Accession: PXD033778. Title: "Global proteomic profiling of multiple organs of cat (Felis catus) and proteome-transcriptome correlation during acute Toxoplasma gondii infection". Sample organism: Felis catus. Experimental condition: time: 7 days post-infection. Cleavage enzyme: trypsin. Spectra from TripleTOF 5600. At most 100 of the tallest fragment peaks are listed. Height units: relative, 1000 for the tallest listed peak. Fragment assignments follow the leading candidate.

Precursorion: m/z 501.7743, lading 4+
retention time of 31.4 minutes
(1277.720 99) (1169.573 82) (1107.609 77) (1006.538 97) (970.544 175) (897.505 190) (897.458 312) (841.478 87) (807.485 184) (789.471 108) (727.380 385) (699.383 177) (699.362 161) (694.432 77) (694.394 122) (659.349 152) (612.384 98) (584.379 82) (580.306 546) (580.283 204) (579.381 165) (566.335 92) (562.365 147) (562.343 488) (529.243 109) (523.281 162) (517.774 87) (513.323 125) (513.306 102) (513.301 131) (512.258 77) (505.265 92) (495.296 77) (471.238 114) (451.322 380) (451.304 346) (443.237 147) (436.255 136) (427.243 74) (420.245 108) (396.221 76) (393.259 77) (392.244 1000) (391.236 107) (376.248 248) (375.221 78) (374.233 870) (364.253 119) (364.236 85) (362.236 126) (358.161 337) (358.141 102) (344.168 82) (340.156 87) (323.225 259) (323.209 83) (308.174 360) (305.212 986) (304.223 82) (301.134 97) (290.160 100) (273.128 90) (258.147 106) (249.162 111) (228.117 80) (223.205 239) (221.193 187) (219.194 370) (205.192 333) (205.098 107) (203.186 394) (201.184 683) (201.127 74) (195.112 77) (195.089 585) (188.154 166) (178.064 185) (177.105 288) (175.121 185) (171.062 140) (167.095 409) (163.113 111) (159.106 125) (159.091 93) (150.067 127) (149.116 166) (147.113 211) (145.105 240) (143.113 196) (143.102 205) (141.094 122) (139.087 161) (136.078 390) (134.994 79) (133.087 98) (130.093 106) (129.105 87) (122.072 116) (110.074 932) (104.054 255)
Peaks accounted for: {"imm. M": 104.054, "imm. H": 110.074, "imm. Y": 136.078, "whole tag": 305.212, "internal-IGH": 308.174, "a1": 364.253, "b1": 392.244, "y1": 451.322, "a2": 495.296, "b2-H2O": 505.265, "b7^2": 517.774, "b2": 523.281, "internal-HYLD": 529.243, "y2-NH3": 562.343, "y2": 579.381, "b3": 580.306, "y3": 694.394, "a4": 699.383, "b4": 727.380, "y4-H2O": 789.471, "y4": 807.485, "y5": 970.544, "y6": 1107.609, "y8": 1277.720}
Matches:
1. [iTRAQ8plex]-SMGFIGHYLDQK[iTRAQ8plex]	0.99
PTMs: an iTRAQ 8-plex tag on the N-terminus and an iTRAQ 8-plex tag on K12 | Chemical formula: C77[13C]14H142N22[15N]2O24S | Monoisotopic mass: 2003.0760 Da | Precursor mass error: -3.9 ppm | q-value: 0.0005 | Species: Felis catus | Precursor neutral mass: 2003.068 Da | Residues whose order the peaks leave open: I5-G6